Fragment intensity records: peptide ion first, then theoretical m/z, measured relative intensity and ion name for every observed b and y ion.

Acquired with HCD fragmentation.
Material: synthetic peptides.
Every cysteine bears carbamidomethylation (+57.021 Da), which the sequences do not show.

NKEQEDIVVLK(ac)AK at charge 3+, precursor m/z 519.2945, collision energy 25
- 147.113 = 2 (y1)
- 218.150 = 3 (y2)
- 243.145 = 2 (b2)
- 251.173 = 2 (y4^2)
- 300.708 = 15 (y5^2)
- 350.242 = 13 (y6^2)
- 372.188 = 1 (b3)
- 372.662 = 22 (b6^2)
- 388.255 = 18 (y3)
- 406.784 = 2 (y7^2)
- 429.204 = 16 (b7^2)
- 478.738 = 11 (b8^2)
- 501.340 = 54 (y4)
- 528.272 = 3 (b9^2)
- 600.408 = 100 (y5)
- 629.289 = 2 (b5)
- 699.476 = 60 (y6)
- 744.316 = 49 (b6)
- 812.560 = 5 (y7)
- 857.400 = 62 (b7)
- 956.468 = 23 (b8)
- 1055.537 = 5 (b9)

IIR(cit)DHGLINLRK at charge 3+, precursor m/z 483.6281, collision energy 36
- 147.113 = 15 (y1)
- 227.175 = 13 (b2)
- 265.674 = 1 (y4^2)
- 303.214 = 7 (y2)
- 347.188 = 5 (b6^2)
- 407.269 = 5 (y7^2)
- 416.298 = 14 (y3)
- 475.798 = 87 (y8^2)
- 517.293 = 5 (b9^2)
- 530.341 = 44 (y4)
- 533.312 = 70 (y9^2)
- 573.835 = 2 (b10^2)
- 611.854 = 8 (y10^2)
- 643.425 = 48 (y5)
- 651.886 = 2 (b11^2)
- 668.396 = 11 (y11^2)
- 693.368 = 4 (b6)
- 756.509 = 26 (y6)
- 813.531 = 100 (y7)
- 950.589 = 27 (y8)
- 1065.616 = 22 (y9)

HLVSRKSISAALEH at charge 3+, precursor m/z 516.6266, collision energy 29
- 156.077 = 100 (y1)
- 251.150 = 44 (b2)
- 285.119 = 11 (y2)
- 297.180 = 2 (b5^2)
- 350.219 = 5 (b3)
- 361.227 = 2 (b6^2)
- 398.203 = 2 (y3)
- 404.743 = 2 (b7^2)
- 461.285 = 4 (b8^2)
- 469.241 = 2 (y4)
- 478.264 = 2 (y9^2)
- 504.801 = 2 (b9^2)
- 540.320 = 4 (b10^2)
- 575.838 = 24 (b11^2)
- 599.831 = 10 (y11^2)
- 627.310 = 5 (y6)
- 632.380 = 27 (b12^2)
- 649.365 = 59 (y12^2)
- 696.902 = 50 (b13^2)
- 705.907 = 40 (y13^2)
- 827.426 = 1 (y8)

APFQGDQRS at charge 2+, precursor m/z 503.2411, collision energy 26
- 106.050 = 3 (y1)
- 169.097 = 20 (b2)
- 316.166 = 6 (b3)
- 390.210 = 36 (y3)
- 419.196 = 13 (y7^2)
- 444.224 = 12 (b4)
- 450.720 = 8 (b8^2)
- 467.723 = 100 (y8^2)
- 562.258 = 47 (y5)
- 616.273 = 20 (b6)
- 690.317 = 41 (y6)
- 837.385 = 46 (y7)

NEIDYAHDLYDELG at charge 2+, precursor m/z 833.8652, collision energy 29
- 189.123 = 51 (y2)
- 244.093 = 100 (b2)
- 318.166 = 4 (y3)
- 357.177 = 36 (b3)
- 433.193 = 2 (y4)
- 472.204 = 12 (b4)
- 479.699 = 5 (b8^2)
- 536.241 = 7 (b9^2)
- 596.256 = 2 (y5)
- 617.772 = 3 (b10^2)
- 635.267 = 3 (b5)
- 675.286 = 34 (b11^2)
- 706.304 = 4 (b6)
- 739.807 = 10 (b12^2)
- 843.363 = 9 (b7)
- 958.390 = 27 (b8)
- 961.426 = 5 (y8)
- 1032.463 = 3 (y9)
- 1071.474 = 46 (b9)
- 1195.527 = 3 (y10)
- 1234.537 = 28 (b10)
- 1310.554 = 8 (y11)
- 1349.564 = 42 (b11)
- 1423.638 = 8 (y12)
- 1478.607 = 78 (b12)